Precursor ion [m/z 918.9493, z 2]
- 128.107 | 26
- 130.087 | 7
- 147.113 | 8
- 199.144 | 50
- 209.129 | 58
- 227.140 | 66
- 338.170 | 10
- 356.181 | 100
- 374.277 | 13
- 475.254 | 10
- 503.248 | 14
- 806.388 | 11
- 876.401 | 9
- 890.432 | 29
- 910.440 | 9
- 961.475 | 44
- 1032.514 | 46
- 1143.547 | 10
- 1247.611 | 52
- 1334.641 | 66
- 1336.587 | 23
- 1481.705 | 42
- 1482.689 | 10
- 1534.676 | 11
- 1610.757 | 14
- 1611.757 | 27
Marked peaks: 147.113 (y_1+), 374.277 (y_3+), 890.432 (y_7+), 961.475 (y_8+), 1032.514 (y_9+), 1247.611 (y_11+), 1334.641 (y_12+), 1481.705 (y_13+), 1610.757 (y_14+), 227.140 (b_2+), 356.181 (b_3+), 503.248 (b_4+), 876.401 (b_8+), 130.087 (y_1-NH3+), 1143.547 (y_10-NH3+), 209.129 (b_2-H2O+), 338.170 (b_3-H2O+), 128.107 (a_1+), 199.144 (a_2+), 475.254 (a_4+), 910.440 (precursor-NH3++), 1611.757 (y_14+ 13C)
Suggested sequence: (ac)-LAEFSSQAAEEEEKVK, probability 0.85
Modified residues: acetylation on the N-terminus
Molecular formula: C79H125N19O31
Precursor error: +2.8 ppm
Share of listed intensity explained: 93%
From protein: Myosin-14 (MYH14, Q7Z406)
Location: 1025-1040
Stretches of unproven order: L1-A2, S6-Q7, K14-V15

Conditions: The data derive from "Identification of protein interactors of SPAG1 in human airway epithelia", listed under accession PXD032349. Sampled organism(s): Homo sapiens. Enzyme used for proteolysis: trypsin. The measurements used Q Exactive HF as the mass spectrometer and HCD for fragmentation.